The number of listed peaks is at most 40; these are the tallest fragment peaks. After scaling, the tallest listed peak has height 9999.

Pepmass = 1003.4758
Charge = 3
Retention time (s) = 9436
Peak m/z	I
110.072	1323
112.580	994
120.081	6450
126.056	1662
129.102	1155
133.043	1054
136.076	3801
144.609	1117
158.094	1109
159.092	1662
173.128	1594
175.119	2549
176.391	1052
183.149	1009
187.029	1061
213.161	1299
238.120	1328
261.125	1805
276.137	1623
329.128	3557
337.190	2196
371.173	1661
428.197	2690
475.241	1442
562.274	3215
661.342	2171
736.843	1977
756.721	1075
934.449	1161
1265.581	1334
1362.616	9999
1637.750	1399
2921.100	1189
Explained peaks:
175.119 → y1
475.241 → y4
238.120 → y4++
562.274 → y5
661.342 → y6
934.449 → y8
1265.581 → y11
1362.616 → y12
1637.750 → y14
158.094 → y1-NH3
736.843 → y13-H2O++
173.128 → a2
213.161 → internal-IV
261.125 → internal-PY
276.137 → internal-FQ
329.128 → internal-PAC[+57.0215]
371.173 → internal-PWS
428.197 → internal-PAC[+57.0215]V
120.081 → Imm-F
133.043 → Imm-C(cam)
136.076 → Imm-Y
159.092 → Imm-W
Ranking:
- SIPAC[+57.0215]VPWSPYLFQPN[+0.9840]DTC[+57.0215]IVSGWGR (very likely, 85%)
- anything else (long shot, 15%)
Modifications: carbamidomethylation on C5, deamidation on N16 and carbamidomethylation on C19 | Molecular formula: C137H198N34O39S2 | Calculated mass: 3007.3997 Da | Intensity explained: 80% | Source protein: Complement factor I (CFI, P05156) | Taxon: Homo sapiens | Residues the ladder does not order: S1-L12, F13-Q14, N16-T18, C19-I20, G23-G25

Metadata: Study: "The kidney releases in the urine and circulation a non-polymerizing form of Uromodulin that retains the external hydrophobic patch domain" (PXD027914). Taxon: Homo sapiens. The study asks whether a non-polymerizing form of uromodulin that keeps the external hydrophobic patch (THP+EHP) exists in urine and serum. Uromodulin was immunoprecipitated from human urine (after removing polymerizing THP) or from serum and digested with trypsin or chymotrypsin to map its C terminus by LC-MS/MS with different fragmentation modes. Experimental condition: material: urine; method: Orbitrap Exploris 480, FAIMS 3 compensation voltages, 180 min gradient. Cleavage enzyme: trypsin. The experiment used HCD for fragmentation.